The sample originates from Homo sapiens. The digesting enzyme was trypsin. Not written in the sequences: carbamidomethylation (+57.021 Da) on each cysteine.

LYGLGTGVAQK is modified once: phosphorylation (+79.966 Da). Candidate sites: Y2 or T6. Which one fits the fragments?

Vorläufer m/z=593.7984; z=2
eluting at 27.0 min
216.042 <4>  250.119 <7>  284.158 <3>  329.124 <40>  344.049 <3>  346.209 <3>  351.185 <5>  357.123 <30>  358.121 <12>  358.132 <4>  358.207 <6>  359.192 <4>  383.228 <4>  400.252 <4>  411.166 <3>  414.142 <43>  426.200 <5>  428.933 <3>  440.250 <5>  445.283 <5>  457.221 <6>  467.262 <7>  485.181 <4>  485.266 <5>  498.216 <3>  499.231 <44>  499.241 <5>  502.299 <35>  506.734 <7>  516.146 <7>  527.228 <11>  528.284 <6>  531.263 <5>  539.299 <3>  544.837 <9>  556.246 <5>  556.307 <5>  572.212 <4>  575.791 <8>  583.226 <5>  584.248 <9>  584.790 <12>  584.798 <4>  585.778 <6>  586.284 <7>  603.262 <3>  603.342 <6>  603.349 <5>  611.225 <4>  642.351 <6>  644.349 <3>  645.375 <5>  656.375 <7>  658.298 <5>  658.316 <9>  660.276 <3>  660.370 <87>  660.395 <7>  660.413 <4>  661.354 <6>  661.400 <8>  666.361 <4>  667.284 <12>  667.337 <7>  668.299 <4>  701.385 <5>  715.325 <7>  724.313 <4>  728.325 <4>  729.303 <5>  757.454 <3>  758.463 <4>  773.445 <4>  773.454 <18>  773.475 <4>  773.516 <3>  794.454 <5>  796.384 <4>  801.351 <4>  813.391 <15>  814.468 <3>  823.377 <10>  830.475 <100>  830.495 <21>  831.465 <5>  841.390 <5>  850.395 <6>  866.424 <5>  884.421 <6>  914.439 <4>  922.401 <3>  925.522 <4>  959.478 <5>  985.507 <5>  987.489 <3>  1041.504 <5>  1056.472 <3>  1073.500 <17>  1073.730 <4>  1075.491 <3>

b3 at 414.142, y7 at 660.370 and y9 at 830.475: consistent with Y2, not with T6. So it is Y2: LY[Phospho]GLGTGVAQK.

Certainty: firm
Peak identities: {"216.04": "Y(ph) immonium", "329.12": "a2", "346.21": "y3", "357.12": "b2", "414.14": "b3", "445.28": "y4", "485.27": "y5-NH3", "499.23": "a4", "502.30": "y5", "527.23": "b4", "584.25": "b5", "584.79": "p-H2O²⁺", "603.35": "y6", "642.35": "y7-H2O", "660.37": "y7", "667.28": "b6-H2O", "724.31": "b7-H2O", "773.45": "y8", "813.39": "a8", "823.38": "b8-H2O", "830.48": "y9", "841.39": "b8", "1056.47": "y10-NH3", "1073.50": "y10"}